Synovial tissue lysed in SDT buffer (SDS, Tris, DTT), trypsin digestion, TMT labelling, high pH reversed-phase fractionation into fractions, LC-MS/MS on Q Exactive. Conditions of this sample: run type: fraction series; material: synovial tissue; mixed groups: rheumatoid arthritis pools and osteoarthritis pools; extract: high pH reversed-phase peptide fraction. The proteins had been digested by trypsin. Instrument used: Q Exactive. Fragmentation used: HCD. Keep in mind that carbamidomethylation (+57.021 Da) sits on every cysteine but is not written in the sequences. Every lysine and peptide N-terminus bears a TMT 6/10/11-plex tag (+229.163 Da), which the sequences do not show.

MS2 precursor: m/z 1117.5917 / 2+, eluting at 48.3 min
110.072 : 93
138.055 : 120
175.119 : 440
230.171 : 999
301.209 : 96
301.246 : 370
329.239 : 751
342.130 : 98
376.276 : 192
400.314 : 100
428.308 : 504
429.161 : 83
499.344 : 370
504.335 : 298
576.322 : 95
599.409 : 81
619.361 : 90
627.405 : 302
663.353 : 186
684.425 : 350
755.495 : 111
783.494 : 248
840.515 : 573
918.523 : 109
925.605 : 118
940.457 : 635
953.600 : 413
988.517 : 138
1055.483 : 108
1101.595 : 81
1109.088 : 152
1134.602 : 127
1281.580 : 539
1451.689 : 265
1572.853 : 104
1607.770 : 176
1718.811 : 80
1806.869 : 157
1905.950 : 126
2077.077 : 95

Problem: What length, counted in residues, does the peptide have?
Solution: A total of 19 residues.

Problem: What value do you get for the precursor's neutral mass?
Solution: Neutral mass: 2233.169 Da; formula: (m/z − 1.00728) × 2.

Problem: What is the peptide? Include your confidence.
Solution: VVAQGVGIPEDSIFTMADR
How sure: 0.99
Lower-ranked matches: none

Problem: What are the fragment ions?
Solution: 230.171 is tag ion; 329.239 is b1; 940.457 is y8; 840.515 is b7; 1281.580 is y11; 428.308 is b2; 175.119 is y1; 953.600 is b8; 301.246 is a1; 499.344 is b3; 684.425 is b5; 627.405 is b4; 1451.689 is y13; 783.494 is b6; 1607.770 is y15; 1806.869 is y17; 1905.950 is y18; 925.605 is a8; 755.495 is a6; 1055.483 is y9; 400.314 is a2; 342.130 is int PED; 429.161 is int PEDS; 599.409 is a4; 1718.811 is y16-NH3